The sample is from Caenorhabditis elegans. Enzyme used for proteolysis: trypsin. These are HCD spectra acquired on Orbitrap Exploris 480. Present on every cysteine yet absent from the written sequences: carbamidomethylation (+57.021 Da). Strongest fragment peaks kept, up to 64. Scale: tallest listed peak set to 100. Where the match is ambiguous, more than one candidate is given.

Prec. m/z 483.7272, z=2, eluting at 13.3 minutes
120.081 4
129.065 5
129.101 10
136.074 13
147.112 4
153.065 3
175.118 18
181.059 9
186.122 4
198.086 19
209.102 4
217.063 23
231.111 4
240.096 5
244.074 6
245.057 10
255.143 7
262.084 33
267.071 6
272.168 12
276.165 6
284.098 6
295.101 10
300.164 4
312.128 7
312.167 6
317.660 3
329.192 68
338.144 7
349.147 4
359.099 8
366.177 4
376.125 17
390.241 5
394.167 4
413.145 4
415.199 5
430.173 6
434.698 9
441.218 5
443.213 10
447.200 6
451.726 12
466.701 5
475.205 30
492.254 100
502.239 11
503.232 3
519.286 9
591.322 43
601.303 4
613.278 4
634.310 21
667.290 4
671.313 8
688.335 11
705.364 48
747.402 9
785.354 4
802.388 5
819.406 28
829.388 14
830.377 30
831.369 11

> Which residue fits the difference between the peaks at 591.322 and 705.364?
A residue mass of 114.043, that of asparagine (N), matches the observed gap of 114.042.

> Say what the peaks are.
175.118: y1 +R, 272.168: y2 +P, 329.192: y3 +G, 492.254: y4 +Y, 591.322: y5 +V, 705.364: y6 +N, 819.406: y7 +N, 262.084: b2 +M(ox)N, 376.125: b3 +N, 255.143: y2-NH3, 312.167: y3-NH3, 688.335: y6-NH3, 198.086: b2-CH4SO, 244.074: b2-H2O, 245.057: b2-NH3, 312.128: b3-CH4SO, 359.099: b3-NH3, 451.726: parent-CH4SO^2, 136.074: imm(Y)

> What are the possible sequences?
M(ox)NNVYGPR
ID confidence: secure